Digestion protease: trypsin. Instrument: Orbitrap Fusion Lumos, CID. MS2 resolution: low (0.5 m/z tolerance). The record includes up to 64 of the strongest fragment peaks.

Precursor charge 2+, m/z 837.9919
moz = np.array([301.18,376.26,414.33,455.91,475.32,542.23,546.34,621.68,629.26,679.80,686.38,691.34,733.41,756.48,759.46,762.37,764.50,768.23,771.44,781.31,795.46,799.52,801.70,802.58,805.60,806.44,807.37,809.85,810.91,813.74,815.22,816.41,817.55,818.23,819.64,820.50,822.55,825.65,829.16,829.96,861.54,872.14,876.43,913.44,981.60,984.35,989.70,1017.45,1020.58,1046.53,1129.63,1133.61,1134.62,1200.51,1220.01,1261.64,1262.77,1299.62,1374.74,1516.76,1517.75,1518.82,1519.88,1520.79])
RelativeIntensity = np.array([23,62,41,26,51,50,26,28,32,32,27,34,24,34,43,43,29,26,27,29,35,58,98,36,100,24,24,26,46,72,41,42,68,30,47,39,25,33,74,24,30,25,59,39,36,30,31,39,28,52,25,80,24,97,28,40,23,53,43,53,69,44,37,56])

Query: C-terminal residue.
Lysine (K).

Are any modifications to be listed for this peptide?
Yes, list a TMT 6/10/11-plex tag on the N-terminus and a TMT 6/10/11-plex tag on K12.

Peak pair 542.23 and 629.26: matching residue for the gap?
The two peaks differ by 87.03; this matches serine (S), residue mass 87.03.

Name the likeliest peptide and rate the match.
(+229.16)-ALQSGINASEVK(+229.16) (near certain)

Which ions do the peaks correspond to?
1200.51 -> b10+ | 1133.61 -> y9+ | 829.16 -> precursor-H2O++ | 376.26 -> y1+ | 876.43 -> y6+ | 799.52 -> b6+ | 1299.62 -> b11+ | 1046.53 -> y8+ | 475.32 -> y2+ | 542.23 -> b3+ | 762.37 -> y5+ | 1374.74 -> y11+ | 414.33 -> b2+ | 1261.64 -> y10+ | 913.44 -> b7+ | 691.34 -> y4+ | 629.26 -> b4+ | 989.70 -> y7+ | 781.31 -> b6-H2O+ | 771.44 -> a6+ | 686.38 -> b5+ | 1134.62 -> y9+ isotope | 301.18 -> b1+ | 1262.77 -> y10+ isotope

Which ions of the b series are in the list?
b1, b2, b3, b4, b5, b6, b7, b10 and b11.

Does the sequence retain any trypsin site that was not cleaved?
None.

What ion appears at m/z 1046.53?
The peak at m/z 1046.53 is the ion y8+, which here means the last 8 residues (GINASEVK), charge 1+.

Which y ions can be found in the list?
y1, y2, y4, y5, y6, y7, y8, y9, y10 and y11.